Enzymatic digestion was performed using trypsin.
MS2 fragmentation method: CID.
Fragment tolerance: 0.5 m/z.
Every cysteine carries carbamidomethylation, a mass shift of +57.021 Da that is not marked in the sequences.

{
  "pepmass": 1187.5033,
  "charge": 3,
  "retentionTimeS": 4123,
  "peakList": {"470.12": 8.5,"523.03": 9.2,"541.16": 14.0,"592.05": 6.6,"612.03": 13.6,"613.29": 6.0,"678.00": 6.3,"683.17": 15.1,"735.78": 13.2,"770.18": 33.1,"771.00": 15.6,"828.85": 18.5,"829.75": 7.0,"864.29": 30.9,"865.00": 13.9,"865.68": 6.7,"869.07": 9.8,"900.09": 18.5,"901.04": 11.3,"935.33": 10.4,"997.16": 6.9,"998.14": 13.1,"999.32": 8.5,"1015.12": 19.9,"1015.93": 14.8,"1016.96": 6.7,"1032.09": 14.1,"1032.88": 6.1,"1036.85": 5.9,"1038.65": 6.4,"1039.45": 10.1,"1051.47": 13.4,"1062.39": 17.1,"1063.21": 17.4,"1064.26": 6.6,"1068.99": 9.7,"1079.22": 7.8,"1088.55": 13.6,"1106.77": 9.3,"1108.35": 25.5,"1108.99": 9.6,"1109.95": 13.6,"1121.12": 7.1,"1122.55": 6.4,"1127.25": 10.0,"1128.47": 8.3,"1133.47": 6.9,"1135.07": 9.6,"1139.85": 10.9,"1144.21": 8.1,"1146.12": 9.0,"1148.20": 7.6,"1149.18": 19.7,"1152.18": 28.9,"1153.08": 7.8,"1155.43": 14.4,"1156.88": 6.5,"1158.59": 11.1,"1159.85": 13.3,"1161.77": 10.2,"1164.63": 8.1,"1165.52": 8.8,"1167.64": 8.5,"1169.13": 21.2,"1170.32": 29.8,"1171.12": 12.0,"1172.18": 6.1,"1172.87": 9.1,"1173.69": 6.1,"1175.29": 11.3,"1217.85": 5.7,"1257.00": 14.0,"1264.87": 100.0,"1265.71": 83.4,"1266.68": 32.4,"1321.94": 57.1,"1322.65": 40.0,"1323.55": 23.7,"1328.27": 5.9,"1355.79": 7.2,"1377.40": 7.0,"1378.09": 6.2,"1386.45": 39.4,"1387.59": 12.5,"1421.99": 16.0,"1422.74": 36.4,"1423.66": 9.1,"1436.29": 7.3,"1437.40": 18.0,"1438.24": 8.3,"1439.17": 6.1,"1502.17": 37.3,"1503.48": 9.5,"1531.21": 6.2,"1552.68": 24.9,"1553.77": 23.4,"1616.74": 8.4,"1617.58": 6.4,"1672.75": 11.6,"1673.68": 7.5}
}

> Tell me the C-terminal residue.
Arginine [R].

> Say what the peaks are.
470.12 = y4, 683.17 = y7, 770.18 = y8, 1355.79 = y13, 828.85 = y15++, 864.29 = y16++, 900.09 = y17++, 935.33 = y18++, 1108.35 = y21++, 1152.18 = y22++, 1264.87 = y24++, 1321.94 = y25++, 1386.45 = y26++, 1421.99 = y27++, 1502.17 = y28++, 1552.68 = y29++, 1036.85 = b19-H2O++, 541.16 = y5 or b5-NH3, 771.00 = y8 isotope

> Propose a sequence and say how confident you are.
QAQETCAENPESGECAAAWDEVEEVSAAASHAR
How sure: 0.99

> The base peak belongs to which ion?
You are looking at y24++ at m/z 1264.87, which corresponds to the last 24 residues (PESGECAAAWDEVEEVSAAASHAR), charge 2+.

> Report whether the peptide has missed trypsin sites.
None present.

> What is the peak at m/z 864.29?
The identity of the m/z 864.29 peak is y16++: the last 16 residues (AWDEVEEVSAAASHAR), charge 2+.